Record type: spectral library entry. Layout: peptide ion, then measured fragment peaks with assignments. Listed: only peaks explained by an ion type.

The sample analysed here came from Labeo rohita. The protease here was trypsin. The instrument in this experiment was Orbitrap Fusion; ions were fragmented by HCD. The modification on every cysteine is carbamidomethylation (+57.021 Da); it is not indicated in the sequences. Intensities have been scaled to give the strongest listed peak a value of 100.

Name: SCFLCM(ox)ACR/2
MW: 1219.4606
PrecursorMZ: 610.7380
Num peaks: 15
120.080 55 imm. F
175.118 25 y(1)
220.073 24 a(2)
248.068 100 b(2)
335.147 14 y(2)
395.135 35 b(3)
406.184 19 y(3)
489.223 12 y(4)-64
553.219 20 y(4)
649.250 53 y(5)-64
713.247 71 y(5)
762.332 51 y(6)-64
826.331 53 y(6)
909.400 85 y(7)-64
973.397 74 y(7)
Posterior probability: 99%

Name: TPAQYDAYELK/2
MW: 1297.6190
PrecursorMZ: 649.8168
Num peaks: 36
101.070 10 imm. Q
102.054 10 imm. E
129.101 46 y(1)-18
130.085 29 y(1)-17
136.074 47 imm. Y
141.101 29 internal PA-28
147.111 52 y(1)
169.096 29 internal PA
171.111 66 a(2)
199.106 59 b(2)
200.101 21 internal AQ
252.132 21 b(3)-18
260.195 60 y(2)
270.143 37 b(3)
297.153 44 internal PAQ
350.131 9 internal YDA
371.226 15 y(3)-18
389.237 18 y(3)
398.202 28 b(4)
479.172 13 internal DAYE
506.237 11 y(8)-18(2+)
552.297 20 y(4)
575.241 12 internal PAQYD
590.772 10 y(10)-17(2+)
599.288 82 y(10)(2+)
623.333 37 y(5)
641.294 12 precursor-17(2+)
738.360 41 y(6)
747.326 13 b(7)
901.421 100 y(7)
1011.469 11 y(8)-18
1012.451 35 y(8)-17
1029.477 57 y(8)
1039.431 12 b(9)
1100.513 94 y(9)
1197.566 15 y(10)
Posterior probability: 99%

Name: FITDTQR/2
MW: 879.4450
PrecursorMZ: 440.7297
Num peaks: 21
101.070 2 imm. Q
120.080 69 imm. F
158.091 4 y(1)-17
175.118 17 y(1)
187.143 3 internal IT-28
197.128 2 internal IT-18
215.138 3 internal IT
217.081 3 internal TD
230.112 3 internal TQ
233.163 64 a(2)
261.158 8 b(2)
286.148 4 y(2)-17
303.176 2 y(2)
387.194 3 y(3)-17
404.223 34 y(3)
519.249 11 y(4)
602.285 4 y(5)-18
603.276 3 y(5)-17
620.296 100 y(5)
715.367 3 y(6)-18
733.379 12 y(6)
Posterior probability: 99%

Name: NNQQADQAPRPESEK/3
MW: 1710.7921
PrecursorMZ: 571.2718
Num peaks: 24
101.070 16 imm. Q
102.054 9 imm. E
129.101 61 y(1)-18
130.085 29 y(1)-17
147.112 40 y(1)
212.065 26 b(2)-17
229.092 29 b(2)
340.123 29 b(3)-17
357.149 14 b(3)
363.183 21 y(3)
421.724 17 y(7)(2+)
457.235 24 y(8)(2+)
512.751 24 y(9)-17(2+)
521.266 62 y(9)(2+)
578.781 79 y(10)(2+)
614.297 100 y(11)(2+)
669.311 20 y(12)-18(2+)
669.814 68 y(12)-17(2+)
678.327 39 y(12)(2+)
733.347 34 y(13)-18(2+)
733.844 48 y(13)-17(2+)
842.429 56 y(7)
913.464 22 y(8)
1041.528 17 y(9)
Posterior probability: 99%